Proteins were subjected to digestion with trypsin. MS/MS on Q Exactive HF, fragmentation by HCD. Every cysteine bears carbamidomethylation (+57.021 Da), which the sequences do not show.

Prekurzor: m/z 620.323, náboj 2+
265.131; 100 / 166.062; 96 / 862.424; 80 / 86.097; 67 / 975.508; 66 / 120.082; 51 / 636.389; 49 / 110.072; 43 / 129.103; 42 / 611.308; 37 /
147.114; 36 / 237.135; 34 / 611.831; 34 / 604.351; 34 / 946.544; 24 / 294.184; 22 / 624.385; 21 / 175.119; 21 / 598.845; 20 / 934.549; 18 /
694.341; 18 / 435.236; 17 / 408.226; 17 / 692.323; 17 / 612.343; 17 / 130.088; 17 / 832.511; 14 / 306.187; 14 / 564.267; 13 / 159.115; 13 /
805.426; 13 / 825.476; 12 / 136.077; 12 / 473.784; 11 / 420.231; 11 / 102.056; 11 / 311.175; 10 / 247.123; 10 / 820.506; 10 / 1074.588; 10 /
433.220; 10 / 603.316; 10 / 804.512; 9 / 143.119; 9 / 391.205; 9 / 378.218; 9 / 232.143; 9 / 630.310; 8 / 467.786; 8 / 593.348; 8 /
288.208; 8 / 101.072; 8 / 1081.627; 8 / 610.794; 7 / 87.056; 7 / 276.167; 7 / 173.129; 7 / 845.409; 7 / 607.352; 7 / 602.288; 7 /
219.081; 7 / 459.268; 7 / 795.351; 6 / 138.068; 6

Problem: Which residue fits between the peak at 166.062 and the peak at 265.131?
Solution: The observed gap, 99.069, agrees with the residue mass of valine (V), 99.068.

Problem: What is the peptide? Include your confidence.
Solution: (+27.99)-HVIGLQMGSNR (high, 85%)

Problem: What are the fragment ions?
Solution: b2 (265.131) | b1 (166.062) | y8 (862.424) | imm L/I (86.097) | y9 (975.508) | imm H (110.072) | precursor-H2O++ (611.308) | a2 (237.135) | y1 (175.119) | b4 (435.236) | y6 (692.323) | b2-H2O (247.123) | y10 (1074.588) | y4 (433.220) | b3 (378.218) | imm Q (101.072) | imm N (87.056) | y8-NH3 (845.409) | a1 (138.068)

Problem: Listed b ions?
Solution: b1, b2, b3 and b4.

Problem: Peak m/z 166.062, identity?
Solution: m/z 166.062, ion b1, the first residue (H), charge 1+.

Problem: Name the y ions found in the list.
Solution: y1, y4, y6, y8, y9 and y10.